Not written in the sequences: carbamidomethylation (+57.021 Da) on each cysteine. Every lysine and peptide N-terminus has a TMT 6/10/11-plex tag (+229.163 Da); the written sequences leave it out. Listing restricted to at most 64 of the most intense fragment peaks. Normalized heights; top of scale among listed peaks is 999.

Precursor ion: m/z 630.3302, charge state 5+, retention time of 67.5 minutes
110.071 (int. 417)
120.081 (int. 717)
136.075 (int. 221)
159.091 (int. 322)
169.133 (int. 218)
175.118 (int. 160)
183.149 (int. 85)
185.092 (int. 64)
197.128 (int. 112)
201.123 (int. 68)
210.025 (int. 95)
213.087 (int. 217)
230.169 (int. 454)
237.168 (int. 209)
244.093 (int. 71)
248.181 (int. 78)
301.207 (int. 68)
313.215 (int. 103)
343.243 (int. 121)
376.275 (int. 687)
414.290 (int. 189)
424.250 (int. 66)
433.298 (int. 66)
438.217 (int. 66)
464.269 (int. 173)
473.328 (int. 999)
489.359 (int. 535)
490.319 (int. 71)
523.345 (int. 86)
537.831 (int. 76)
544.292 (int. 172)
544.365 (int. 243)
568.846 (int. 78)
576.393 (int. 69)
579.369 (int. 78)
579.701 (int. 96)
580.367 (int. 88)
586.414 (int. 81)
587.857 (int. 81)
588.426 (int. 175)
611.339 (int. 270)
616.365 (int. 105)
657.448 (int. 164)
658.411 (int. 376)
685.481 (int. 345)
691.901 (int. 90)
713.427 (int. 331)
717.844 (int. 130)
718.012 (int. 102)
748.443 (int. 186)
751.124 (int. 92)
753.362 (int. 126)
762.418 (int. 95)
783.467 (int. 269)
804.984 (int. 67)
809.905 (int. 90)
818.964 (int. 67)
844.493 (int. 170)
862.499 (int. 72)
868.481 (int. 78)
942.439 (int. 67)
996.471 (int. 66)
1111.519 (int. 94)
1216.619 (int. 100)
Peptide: AYFPCIGCVHAISTDSPDLEPVLK
Conf.: probable
Other candidates: none close
Mods: only the fixed ones; Mass error: -1.3 ppm; Cleavages seen: 10 of 23; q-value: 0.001; Residues whose order the peaks leave open: P4-H10, S13-E20
Peak labels:
  110.071 immonium H
  120.081 immonium F
  136.075 immonium Y
  230.169 intact tag
  301.207 b1
  343.243 y4++
  376.275 y1
  464.269 b2
  489.359 y2
  588.426 y3
  611.339 b3
  685.481 y4
  717.844 b10++
  753.362 b11++
  809.905 b12++

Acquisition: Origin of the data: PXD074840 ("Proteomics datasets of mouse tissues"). The sample under study is from Mus musculus. Tissue-resolved proteome and N-glycoproteome atlas of adult male and female C57BL/6N mice across many tissues. Each tissue was analysed as a TMT 11-plex set of five males and five females plus a pooled reference. Experimental condition: strain: C57BL/6N; sex: male and female mixed in TMT set. Digestion: trypsin. The instrument in this experiment was Orbitrap Exploris 240; ions were fragmented by HCD.